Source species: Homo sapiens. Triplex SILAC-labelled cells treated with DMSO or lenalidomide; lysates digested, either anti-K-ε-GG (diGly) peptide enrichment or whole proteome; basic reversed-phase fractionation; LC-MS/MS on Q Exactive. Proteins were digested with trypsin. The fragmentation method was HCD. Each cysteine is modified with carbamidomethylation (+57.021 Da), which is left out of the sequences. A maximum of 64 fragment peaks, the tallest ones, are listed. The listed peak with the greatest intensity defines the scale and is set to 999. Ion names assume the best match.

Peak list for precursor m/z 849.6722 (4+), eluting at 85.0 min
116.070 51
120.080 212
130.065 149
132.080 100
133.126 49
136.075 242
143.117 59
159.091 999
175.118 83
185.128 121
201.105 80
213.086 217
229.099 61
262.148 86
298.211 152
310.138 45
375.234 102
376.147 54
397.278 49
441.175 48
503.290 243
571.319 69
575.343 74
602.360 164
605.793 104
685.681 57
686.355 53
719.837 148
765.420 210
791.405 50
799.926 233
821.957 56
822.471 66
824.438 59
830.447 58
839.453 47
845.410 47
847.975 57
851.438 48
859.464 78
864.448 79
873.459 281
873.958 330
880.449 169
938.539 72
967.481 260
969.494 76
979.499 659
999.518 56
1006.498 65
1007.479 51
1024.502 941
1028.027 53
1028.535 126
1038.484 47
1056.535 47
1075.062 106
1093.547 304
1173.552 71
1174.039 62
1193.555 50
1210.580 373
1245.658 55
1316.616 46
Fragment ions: y1 +R = 175.118; y2 +S = 262.148; y3 +L = 375.234; y4 +Q = 503.290; y5 +V = 602.360; y6 +Y = 765.420; y7 +D = 880.449; y8 +S = 967.481; y9 +G = 1024.502; y10 +W = 1210.580; y10++ = 605.793; y12++ +PM = 719.837; b2 +IA = 185.128; b3 +L = 298.211; b4 +V = 397.278; b14++ = 799.926; b15++ +F = 873.459; b17++ +PD = 979.499; b18++ +P = 1028.027; b18+++ = 685.681; b19++ +M = 1093.547; y9-H2O = 1006.498; y9-NH3 = 1007.479; y10-NH3 = 1193.555; b15-H2O++ = 864.448; parent-NH3++++ = 845.410; internal PM-CO = 201.105; internal PD = 213.086; internal PM = 229.099; internal PDP = 310.138; internal PDPM = 441.175; immonium F = 120.080; immonium Y = 136.075; immonium W = 159.091; b15++ M+1 = 873.958; b18++ M+1 = 1028.535
Peptide candidates:
1. IALVKNDRPVEFSEFPDPMWGSDYVQLSR: 99%
Chemical formula: C154H231N39O46S
Monoisotopic mass: 3394.6656 Da
Error: -1.7 ppm
Share of listed intensity explained: 80%
Cleavages seen: 17 of 28
Protein match: Mitogen-activated protein kinase kinase kinase 4 (MAP3K4, Q9Y6R4)
Taxon: Homo sapiens
Stretches of unproven order: I1-A2, K5-E14, P16-D17